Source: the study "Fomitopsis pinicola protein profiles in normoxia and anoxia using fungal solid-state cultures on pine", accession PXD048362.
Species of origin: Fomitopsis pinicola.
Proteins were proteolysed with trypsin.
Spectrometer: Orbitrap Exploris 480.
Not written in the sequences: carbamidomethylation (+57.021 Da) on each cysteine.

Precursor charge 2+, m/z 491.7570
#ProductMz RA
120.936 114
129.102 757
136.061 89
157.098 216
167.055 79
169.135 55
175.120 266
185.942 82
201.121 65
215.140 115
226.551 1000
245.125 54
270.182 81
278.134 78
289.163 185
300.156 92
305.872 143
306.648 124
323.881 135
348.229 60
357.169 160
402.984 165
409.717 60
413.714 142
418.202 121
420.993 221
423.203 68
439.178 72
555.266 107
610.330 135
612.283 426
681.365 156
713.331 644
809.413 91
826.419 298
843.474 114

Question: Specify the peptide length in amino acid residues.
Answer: 9 amino acid residues.

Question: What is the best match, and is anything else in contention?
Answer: GVLTGHENR (prob. 0.99)

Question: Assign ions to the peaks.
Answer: 129.102 is a2; 157.098 is b2; 175.120 is y1; 215.140 is internal LT; 270.182 is b3; 278.134 is y4(2+); 289.163 is y2; 306.648 is y5(2+); 357.169 is y6(2+); 413.714 is y7(2+); 418.202 is y3; 555.266 is y4; 612.283 is y5; 713.331 is y6; 826.419 is y7

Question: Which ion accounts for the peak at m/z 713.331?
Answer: m/z 713.331 is labelled y6, which refers to the last 6 residues (TGHENR), charge 1+.